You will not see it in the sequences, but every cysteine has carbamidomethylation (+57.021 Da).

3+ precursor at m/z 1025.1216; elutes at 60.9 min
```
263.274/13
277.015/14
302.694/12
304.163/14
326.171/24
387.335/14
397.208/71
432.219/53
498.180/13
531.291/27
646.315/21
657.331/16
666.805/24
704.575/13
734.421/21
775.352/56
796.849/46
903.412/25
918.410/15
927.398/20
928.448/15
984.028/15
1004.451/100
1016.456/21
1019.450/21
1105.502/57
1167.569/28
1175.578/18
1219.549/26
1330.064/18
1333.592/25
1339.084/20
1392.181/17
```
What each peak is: y2 304.16; internal PLD 326.17; b4 397.21; y3 432.22; y4 531.29; y5 646.32; b12²⁺ 666.81; y6 775.35; b14²⁺ 796.85; y7 903.41; b16-H2O²⁺ 918.41; b16²⁺ 927.40; y8 1004.45; y9 1105.50; y10 1219.55; y22-NH3²⁺ 1330.06; y11 1333.59
Peptide matches:
  APLDPELHQESDMEFNNTTQEDVQER selected as M+1 (90%)
Mods: none | Monoisotopic mass: 3071.3414 Da | Share of listed intensity explained: 70% | Backbone bonds with an ion: 13 of 25 | Protein: Golgin subfamily B member 1 (GOLGB1, Q14789) | Protein's organism: Homo sapiens | Measured neutral mass: 3072.343 Da (M+1 peak) | Order taken from the database: A1-D4, P5-D12, M13-E14, E25-R26

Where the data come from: Organism: Homo sapiens. Digested with trypsin. These are HCD spectra.